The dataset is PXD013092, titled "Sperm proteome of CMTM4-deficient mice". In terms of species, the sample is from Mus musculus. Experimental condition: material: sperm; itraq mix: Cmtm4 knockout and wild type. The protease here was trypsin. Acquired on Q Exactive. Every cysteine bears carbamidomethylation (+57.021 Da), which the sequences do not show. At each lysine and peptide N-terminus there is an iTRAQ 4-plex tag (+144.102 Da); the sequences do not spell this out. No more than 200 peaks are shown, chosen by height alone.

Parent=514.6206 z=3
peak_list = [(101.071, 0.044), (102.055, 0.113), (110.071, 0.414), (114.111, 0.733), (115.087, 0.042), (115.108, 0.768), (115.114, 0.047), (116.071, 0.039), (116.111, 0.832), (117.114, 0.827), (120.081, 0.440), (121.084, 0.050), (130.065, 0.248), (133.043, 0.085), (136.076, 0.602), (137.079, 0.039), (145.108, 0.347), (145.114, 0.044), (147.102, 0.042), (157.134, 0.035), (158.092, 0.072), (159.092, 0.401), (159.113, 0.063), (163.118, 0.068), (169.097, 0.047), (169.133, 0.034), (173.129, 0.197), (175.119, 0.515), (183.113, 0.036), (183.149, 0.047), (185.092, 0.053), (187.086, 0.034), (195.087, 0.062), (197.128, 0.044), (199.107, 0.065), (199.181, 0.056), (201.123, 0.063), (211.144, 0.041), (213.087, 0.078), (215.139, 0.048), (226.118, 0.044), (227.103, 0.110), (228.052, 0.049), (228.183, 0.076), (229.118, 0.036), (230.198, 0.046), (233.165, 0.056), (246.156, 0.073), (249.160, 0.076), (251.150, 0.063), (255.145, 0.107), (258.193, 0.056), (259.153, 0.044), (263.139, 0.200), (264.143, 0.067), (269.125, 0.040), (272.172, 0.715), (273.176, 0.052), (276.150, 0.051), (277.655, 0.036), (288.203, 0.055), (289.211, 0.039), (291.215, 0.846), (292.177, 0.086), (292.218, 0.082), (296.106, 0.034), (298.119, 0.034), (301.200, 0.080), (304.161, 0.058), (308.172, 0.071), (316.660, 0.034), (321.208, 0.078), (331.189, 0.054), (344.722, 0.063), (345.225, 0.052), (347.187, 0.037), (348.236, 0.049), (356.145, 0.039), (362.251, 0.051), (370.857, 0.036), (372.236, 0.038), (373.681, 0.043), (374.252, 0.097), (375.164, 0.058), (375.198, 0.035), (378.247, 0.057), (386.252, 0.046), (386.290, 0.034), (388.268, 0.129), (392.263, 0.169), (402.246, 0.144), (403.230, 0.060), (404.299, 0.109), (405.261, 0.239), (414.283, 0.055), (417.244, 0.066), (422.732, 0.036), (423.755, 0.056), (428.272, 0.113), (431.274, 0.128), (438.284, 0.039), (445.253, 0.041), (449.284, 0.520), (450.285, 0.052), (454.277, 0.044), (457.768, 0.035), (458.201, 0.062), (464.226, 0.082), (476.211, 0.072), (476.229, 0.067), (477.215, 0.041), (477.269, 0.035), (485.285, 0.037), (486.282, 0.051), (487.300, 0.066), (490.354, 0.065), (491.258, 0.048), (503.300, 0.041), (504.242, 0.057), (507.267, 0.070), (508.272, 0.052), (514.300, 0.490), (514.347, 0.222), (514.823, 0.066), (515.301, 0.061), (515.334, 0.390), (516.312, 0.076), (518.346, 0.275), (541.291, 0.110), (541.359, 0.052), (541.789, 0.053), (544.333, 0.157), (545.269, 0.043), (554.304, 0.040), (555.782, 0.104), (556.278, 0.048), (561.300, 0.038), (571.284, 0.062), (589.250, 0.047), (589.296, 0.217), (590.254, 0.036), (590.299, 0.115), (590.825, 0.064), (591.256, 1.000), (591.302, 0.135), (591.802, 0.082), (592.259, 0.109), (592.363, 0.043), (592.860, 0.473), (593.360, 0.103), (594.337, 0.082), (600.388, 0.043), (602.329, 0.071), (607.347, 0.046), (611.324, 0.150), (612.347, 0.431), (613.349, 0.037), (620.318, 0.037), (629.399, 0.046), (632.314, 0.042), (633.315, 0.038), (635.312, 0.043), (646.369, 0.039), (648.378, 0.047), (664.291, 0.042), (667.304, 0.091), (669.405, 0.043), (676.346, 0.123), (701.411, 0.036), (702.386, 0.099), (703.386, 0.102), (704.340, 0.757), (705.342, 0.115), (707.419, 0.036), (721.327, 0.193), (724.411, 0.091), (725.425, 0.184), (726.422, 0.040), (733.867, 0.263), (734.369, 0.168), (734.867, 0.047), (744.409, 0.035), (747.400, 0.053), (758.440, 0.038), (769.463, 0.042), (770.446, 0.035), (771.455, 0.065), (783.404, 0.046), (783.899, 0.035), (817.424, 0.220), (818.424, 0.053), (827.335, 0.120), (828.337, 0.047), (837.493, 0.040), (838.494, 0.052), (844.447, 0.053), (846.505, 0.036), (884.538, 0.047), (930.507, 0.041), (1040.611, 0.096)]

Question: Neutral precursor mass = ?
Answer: 1540.840 Da, found by subtracting 1.00728 from the m/z and multiplying the difference by 3.

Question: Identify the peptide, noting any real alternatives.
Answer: MAEDLILYGTK
Estimated probability: 99%

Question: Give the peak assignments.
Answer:
| m/z | ion |
|---|---|
| 102.055 | immonium E |
| 114.111 | reporter |
| 115.108 | reporter |
| 115.114 | reporter |
| 116.111 | reporter |
| 117.114 | reporter |
| 136.076 | immonium Y |
| 137.079 | immonium Y M+1 |
| 145.108 | intact tag |
| 276.150 | b1 |
| 291.215 | y1 |
| 292.218 | y1 M+1 |
| 347.187 | b2 |
| 374.252 | y2-H2O |
| 392.263 | y2 |
| 431.274 | y3-H2O |
| 449.284 | y3 |
| 450.285 | y3 M+1 |
| 476.229 | b3 |
| 591.256 | b4 |
| 592.259 | b4 M+1 |
| 594.337 | y4-H2O |
| 612.347 | y4 |
| 613.349 | y4 M+1 |
| 676.346 | a5 |
| 704.340 | b5 |
| 705.342 | b5 M+1 |
| 707.419 | y5-H2O |
| 725.425 | y5 |
| 726.422 | y5 M+1 |
| 817.424 | b6 |
| 818.424 | b6 M+1 |
| 930.507 | b7 |

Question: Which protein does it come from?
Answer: Argininosuccinate lyase (Asl, Q91YI0), residues 256 to 266.

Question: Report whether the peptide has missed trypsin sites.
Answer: None.

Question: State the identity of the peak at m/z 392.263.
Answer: m/z 392.263 = y2; the last 2 residues (TK), charge 1+.

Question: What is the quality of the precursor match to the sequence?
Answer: The theoretical value, m/z 514.6211, yields a relative error of -1.0 ppm.